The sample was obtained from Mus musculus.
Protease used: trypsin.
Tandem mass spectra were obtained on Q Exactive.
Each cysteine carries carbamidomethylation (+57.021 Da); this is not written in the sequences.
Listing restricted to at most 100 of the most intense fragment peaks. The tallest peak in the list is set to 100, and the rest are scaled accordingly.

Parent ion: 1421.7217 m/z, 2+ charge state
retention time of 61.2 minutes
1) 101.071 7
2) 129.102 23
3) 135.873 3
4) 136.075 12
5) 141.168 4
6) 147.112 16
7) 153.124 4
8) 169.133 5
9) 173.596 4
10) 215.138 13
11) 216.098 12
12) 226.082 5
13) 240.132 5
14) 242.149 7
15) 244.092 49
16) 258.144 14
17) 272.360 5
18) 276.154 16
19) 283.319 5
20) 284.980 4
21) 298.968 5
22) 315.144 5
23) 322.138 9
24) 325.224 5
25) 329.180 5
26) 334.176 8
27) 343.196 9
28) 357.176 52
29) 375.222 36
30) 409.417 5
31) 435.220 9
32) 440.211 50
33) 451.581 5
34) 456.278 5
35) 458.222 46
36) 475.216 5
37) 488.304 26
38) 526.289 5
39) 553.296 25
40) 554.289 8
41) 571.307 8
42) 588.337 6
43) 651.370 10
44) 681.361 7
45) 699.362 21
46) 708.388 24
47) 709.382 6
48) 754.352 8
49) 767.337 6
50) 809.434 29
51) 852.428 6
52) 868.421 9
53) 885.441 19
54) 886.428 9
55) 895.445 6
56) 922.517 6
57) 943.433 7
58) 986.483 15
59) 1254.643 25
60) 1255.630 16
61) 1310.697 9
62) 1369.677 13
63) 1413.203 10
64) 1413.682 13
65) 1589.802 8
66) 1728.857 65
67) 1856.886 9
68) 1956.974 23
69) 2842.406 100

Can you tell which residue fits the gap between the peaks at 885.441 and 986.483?
Spacing 101.042 -> threonine (T), residue mass 101.048.

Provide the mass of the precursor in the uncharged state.
2841.429 Da, i.e. (m/z − 1.00728) × 2.

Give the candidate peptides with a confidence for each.
NEITLQWTKPVYDGGSMITGYIVEK, probability 0.99

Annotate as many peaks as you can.
101.071: immonium Q, 129.102: y1-H2O, 136.075: immonium Y, 147.112: y1, 215.138: internal-IT, 216.098: a2, 226.082: b2-H2O, 242.149: internal-LQ, 244.092: b2, 258.144: y2-H2O, 276.154: y2, 315.144: internal-QW, 322.138: internal-TGY, 325.224: internal-KPV, 329.180: a3, 334.176: internal-GYI, 343.196: internal-TLQ, 357.176: b3, 375.222: y3, 435.220: internal-ITGY, 440.211: b4-H2O, 456.278: internal-ITLQ, 458.222: b4, 475.216: internal-PVYD, 488.304: y4, 553.296: b5-H2O, 571.307: b5, 651.370: y5, 681.361: b6-H2O, 699.362: b6, 708.388: y6, 809.434: y7, 868.421: b7-NH3, 885.441: b7, 886.428: b16-H2O++, 895.445: b16++, 922.517: y8, 986.483: b8, 1254.643: y12, 1310.697: b11, 1369.677: y13, 1413.203: precursor-NH3++, 1728.857: y16, 2842.406: precursor

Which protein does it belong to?
Titin (Ttn, A2ASS6), residues 25324 to 25348.

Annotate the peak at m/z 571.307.
The ion b5 accounts for m/z 571.307: the first 5 residues (NEITL), charge 1+.